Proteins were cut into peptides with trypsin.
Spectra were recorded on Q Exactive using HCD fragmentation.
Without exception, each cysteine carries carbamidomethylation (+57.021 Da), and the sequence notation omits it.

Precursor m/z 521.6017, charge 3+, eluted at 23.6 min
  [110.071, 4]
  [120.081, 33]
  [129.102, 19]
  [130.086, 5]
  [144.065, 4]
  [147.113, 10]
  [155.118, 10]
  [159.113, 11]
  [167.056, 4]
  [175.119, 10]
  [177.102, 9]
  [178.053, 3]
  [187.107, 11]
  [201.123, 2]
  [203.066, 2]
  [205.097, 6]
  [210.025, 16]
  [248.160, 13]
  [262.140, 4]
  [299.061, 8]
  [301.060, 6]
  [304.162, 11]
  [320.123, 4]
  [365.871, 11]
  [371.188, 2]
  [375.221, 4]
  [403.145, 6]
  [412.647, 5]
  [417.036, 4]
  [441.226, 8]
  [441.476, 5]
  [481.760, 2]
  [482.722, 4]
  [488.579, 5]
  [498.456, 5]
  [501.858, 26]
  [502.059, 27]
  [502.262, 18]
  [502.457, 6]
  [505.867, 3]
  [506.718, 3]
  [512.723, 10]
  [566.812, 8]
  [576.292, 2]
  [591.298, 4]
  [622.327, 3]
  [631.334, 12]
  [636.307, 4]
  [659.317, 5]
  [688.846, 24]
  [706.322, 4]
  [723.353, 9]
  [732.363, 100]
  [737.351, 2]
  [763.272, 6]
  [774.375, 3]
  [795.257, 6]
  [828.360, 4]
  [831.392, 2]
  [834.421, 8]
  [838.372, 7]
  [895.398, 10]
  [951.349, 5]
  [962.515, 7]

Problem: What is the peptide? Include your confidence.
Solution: VSDEAVKKDSELDK
Confidence: secure

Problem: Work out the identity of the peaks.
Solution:
y1: 147.113
y2: 262.140
y3: 375.221
y5: 591.298
y6: 706.322
y7: 834.421
y8: 962.515
y8^2+: 481.760
y10^2+: 566.812
y11^2+: 631.334
y12^2+: 688.846
y13^2+: 732.363
y13^3+: 488.579
b2: 187.107
y1-18: 129.102
y1-17: 130.086
y11-18^2+: 622.327
y13-18^2+: 723.353
a2: 159.113
int(SDEA): 403.145